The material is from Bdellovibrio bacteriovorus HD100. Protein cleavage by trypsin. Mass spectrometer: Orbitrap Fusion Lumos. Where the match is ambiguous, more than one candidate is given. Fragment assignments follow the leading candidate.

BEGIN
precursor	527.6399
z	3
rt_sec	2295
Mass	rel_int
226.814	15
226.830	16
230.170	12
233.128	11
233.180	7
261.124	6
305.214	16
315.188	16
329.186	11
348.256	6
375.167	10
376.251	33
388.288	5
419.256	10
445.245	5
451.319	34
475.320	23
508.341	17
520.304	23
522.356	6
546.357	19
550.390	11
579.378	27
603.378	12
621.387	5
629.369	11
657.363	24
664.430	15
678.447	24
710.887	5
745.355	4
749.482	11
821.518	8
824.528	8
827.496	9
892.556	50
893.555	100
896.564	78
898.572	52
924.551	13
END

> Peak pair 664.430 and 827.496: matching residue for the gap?
They sit 163.066 apart, and that matches tyrosine (Y) (residue mass 163.063).

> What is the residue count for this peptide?
The peptide has 8 residues.

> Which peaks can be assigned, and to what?
305.214,cleaved tag
329.186,b3²⁺
375.167,PYN internal
419.256,b1
451.319,y1
520.304,b2
550.390,y2
629.369,a3
657.363,b3
664.430,y3
827.496,y4
924.551,y5

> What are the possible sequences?
(tmtpro)-NTHPYNVK(tmtpro) (confidence 0.99)

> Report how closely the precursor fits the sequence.
From the calculated m/z, 527.6395, an error of +0.7 ppm follows.

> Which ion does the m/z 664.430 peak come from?
m/z 664.430 represents y3, namely the last 3 residues (NVK), charge 1+.